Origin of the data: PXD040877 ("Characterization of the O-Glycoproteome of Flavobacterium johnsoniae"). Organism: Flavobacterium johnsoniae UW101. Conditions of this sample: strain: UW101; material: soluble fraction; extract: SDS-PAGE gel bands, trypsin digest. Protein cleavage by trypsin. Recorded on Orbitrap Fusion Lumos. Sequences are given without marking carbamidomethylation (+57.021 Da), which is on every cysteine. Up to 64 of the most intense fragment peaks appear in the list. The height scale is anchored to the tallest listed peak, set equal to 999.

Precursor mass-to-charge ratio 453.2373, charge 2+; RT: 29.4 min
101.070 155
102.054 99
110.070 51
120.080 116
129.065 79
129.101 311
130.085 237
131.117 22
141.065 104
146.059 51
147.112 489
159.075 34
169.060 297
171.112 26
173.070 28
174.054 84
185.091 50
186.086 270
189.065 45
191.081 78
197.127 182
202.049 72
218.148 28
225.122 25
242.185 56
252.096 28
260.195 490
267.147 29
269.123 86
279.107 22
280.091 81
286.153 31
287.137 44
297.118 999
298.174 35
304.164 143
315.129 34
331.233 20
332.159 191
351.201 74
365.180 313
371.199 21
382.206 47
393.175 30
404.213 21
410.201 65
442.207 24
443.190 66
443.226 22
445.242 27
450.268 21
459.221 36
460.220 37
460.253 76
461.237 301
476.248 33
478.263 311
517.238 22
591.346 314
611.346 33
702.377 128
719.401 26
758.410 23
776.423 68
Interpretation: EGQLW(diox)IK
Estimated confidence: probable, 90%
Modified residues: dioxidation on W5
Precursor error: -5.9 ppm
From protein: Large ribosomal subunit protein uL16 (rplP, A5FMZ3)
Peaks accounted for: 101.070 (Q immonium), 102.054 (a(1)), 129.101 (y(1)-H2O), 130.085 (y(1)-NH3), 147.112 (y(1)), 159.075 (a(2)), 169.060 (b(2)-H2O), 186.086 (internal-GQ), 242.185 (y(2)-H2O), 260.195 (y(2)), 297.118 (b(3)-H2O), 304.164 (internal-LW(diox)-CO), 315.129 (b(3)), 332.159 (internal-LW(diox)), 410.201 (b(4)-H2O), 445.242 (internal-LW(diox)I), 460.253 (y(3)-H2O), 461.237 (y(3)-NH3), 478.263 (y(3)), 517.238 (internal-GQLW(diox)), 591.346 (y(4)), 702.377 (y(5)-NH3), 719.401 (y(5)), 776.423 (y(6))